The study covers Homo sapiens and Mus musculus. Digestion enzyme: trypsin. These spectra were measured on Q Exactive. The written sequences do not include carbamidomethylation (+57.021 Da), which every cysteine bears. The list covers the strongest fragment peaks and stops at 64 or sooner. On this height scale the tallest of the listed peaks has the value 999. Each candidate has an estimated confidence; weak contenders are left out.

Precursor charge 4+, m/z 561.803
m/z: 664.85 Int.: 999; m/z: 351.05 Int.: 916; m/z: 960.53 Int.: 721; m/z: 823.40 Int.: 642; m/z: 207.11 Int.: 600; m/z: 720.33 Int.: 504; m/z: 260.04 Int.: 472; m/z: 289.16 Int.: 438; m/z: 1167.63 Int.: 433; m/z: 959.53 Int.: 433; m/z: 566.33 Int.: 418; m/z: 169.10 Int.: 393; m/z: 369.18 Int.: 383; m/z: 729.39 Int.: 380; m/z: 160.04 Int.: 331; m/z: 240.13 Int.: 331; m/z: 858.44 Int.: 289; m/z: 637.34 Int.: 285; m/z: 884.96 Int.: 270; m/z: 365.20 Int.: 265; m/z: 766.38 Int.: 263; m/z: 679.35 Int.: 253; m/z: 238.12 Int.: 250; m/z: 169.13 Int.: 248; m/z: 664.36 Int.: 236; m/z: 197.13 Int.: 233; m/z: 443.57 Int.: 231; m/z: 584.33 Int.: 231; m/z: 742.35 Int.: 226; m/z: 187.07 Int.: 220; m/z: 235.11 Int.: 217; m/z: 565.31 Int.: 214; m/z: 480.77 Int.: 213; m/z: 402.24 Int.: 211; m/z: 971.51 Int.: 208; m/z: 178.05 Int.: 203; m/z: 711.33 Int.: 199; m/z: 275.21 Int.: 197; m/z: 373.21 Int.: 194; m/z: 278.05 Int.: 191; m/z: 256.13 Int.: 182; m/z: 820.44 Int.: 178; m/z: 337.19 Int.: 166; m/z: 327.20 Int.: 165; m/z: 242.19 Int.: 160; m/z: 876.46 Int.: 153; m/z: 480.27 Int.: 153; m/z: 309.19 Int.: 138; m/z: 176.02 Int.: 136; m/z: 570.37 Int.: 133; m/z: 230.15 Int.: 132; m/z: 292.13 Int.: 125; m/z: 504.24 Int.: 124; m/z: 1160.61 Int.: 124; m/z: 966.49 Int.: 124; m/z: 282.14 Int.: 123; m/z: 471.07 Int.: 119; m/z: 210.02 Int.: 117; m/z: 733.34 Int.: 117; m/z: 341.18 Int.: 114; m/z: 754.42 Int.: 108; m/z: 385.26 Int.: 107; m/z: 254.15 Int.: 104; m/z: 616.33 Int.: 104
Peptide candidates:
  LKAYEDQTKPVLEYYQKK: 99%
Molecular formula: C104H162N24O31; Backbone bonds with an ion: 10 of 17; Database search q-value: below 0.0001; Taxon: Homo sapiens; Stretches of unproven order: L1-K2, D6-K9, P10-V11, Y15-Q16
Matched peaks: 275.21 -> y2 | 566.33 -> y4 | 729.39 -> y5 | 365.20 -> y5(2+) | 858.44 -> y6 | 971.51 -> y7 | 1167.63 -> y9 | 584.33 -> y9(2+) | 820.44 -> y13(2+) | 884.96 -> y14(2+) | 966.49 -> y15(2+) | 242.19 -> b2 | 637.34 -> b11(2+) | 385.26 -> y3-H2O | 754.42 -> y12-NH3(2+) | 876.46 -> y14-NH3(2+) | 309.19 -> int(TKP-H2O) | 327.20 -> int(TKP)